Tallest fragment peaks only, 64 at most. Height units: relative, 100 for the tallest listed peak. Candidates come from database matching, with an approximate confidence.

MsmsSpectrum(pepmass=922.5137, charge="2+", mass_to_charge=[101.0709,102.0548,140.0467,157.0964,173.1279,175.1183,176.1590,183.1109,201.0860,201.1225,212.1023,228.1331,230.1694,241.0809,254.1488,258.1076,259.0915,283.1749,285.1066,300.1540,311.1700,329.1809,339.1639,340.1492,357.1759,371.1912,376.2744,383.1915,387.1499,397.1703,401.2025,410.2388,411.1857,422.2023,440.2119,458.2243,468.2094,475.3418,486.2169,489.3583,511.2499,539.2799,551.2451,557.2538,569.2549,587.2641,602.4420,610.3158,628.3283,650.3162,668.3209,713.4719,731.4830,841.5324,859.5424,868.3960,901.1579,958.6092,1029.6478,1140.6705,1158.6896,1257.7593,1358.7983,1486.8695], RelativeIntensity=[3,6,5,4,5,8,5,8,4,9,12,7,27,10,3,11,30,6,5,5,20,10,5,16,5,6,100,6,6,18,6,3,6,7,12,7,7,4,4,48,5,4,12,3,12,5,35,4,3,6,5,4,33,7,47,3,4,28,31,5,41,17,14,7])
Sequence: EEVGATVEAVQELIK[TMT6plex]
Estimated probability: 99%
Mods: a TMT 6/10/11-plex tag on K15
Calculated monoisotopic mass: 1843.0141 Da
Mass error: -0.7 ppm
Explained intensity: 81%
Backbone bonds with an ion: 12 of 14
Taxon: Nematostella vectensis
Neutral mass: 1843.013 Da
Explained peaks:
101.07	Imm-Q
102.05	a1
157.10	int(VG)
173.13	int(TV-CO)
183.11	int(TV-H2O)
201.09	int(EA)
201.12	int(TV)
228.13	int(VQ)
230.17	whole tag
241.08	b2-H2O
258.11	int(QE)
259.09	b2
300.15	int(VEA)
329.18	int(VGAT)
339.16	int(VQE-H2O)
340.15	b3-H2O
357.18	int(VQE)
371.19	int(QEL)
376.27	y1
397.17	b4-H2O
401.20	int(ATVE)
458.22	a5
468.21	b5-H2O
486.22	b5
489.36	y2
569.25	b6-H2O
587.26	b6
602.44	y3
668.32	b7-H2O
713.47	y4-H2O
731.48	y4
841.53	y5-H2O
859.54	y5
868.40	b9-H2O
958.61	y6
1029.65	y7
1140.67	y8-H2O
1158.69	y8
1257.76	y9
1358.80	y10
1486.87	y12

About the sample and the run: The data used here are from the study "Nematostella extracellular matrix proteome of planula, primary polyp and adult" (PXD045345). The sample was sourced from Nematostella vectensis. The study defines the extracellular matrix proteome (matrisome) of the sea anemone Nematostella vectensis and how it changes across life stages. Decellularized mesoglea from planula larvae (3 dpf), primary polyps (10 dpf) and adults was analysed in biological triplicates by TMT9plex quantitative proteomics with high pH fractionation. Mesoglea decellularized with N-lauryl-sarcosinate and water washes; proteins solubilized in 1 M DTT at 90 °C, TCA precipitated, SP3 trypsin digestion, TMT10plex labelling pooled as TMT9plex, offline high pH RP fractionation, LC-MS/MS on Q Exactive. Experimental condition: material: decellularized mesoglea (extracellular matrix). Digested with trypsin. MS used: Q Exactive.